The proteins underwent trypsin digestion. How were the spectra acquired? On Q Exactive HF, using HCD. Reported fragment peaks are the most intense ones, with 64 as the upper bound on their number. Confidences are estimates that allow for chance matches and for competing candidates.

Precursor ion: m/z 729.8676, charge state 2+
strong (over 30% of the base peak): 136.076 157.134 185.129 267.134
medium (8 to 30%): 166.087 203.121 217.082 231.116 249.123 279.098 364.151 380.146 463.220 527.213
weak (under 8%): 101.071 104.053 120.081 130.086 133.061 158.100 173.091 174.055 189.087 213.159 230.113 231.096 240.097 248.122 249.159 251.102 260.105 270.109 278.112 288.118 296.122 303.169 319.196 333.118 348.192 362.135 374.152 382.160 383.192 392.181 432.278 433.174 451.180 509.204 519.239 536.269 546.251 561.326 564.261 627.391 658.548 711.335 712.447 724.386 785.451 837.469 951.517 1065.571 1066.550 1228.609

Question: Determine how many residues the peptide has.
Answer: The peptide is 12 residues long.

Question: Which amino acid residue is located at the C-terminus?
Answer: The residue is lysine (K).

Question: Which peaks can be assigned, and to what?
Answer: 319.20 is y3+, 432.28 is y4+, 561.33 is y5+, 724.39 is y6+, 837.47 is y7+, 951.52 is y8+, 1065.57 is y9+, 1228.61 is y10+, 231.12 is b2+, 130.09 is y1-NH3+, 203.12 is a2+, 104.05 is imm. M, 136.08 is imm. Y

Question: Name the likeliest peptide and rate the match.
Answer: MVYNNLYELTAK
Match confidence: 0.99
Competing matches: none close

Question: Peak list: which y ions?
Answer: y3, y4, y5, y6, y7, y8, y9 and y10.

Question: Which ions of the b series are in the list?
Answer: b2.

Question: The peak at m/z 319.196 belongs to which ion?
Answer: m/z 319.196 is due to y3+, that is, the last 3 residues (TAK), charge 1+.